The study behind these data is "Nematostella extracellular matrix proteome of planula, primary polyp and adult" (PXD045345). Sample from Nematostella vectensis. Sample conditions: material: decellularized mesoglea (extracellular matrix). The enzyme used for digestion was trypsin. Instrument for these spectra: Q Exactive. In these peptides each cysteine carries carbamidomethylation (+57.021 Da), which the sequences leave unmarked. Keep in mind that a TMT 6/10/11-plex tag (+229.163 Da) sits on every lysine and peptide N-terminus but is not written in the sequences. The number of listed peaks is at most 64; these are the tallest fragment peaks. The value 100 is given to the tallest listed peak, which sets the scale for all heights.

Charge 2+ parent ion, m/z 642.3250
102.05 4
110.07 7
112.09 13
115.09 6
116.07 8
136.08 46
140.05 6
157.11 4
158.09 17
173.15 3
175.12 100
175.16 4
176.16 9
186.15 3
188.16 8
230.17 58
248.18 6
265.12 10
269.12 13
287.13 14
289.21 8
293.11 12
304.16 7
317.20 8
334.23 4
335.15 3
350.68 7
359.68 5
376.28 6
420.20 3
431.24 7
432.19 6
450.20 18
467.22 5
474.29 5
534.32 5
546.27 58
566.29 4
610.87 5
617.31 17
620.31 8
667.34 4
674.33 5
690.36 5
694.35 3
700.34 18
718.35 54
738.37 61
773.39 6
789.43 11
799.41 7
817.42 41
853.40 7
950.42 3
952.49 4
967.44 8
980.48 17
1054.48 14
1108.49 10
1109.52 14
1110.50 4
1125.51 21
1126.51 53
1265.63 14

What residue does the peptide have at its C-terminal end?
Arginine, i.e. R.

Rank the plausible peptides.
1. SNDATVYER (99%)

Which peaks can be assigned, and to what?
mz,ion
102.05,imm(E)
112.09,imm(R-NH3)
136.08,imm(Y)
157.11,y1-H2O
158.09,y1-NH3
175.12,y1
230.17,intact tag
265.12,int. YE-CO
287.13,y2-NH3
289.21,a1
293.11,int. YE
304.16,y2
317.20,b1
431.24,b2
450.20,y3-NH3
467.22,y3
546.27,b3
566.29,y4
617.31,b4
667.34,y5
690.36,a5
700.34,b5-H2O
718.35,b5
738.37,y6
789.43,a6
799.41,b6-H2O
817.42,b6
853.40,y7
950.42,y8-NH3
952.49,a7
967.44,y8
980.48,b7
1109.52,b8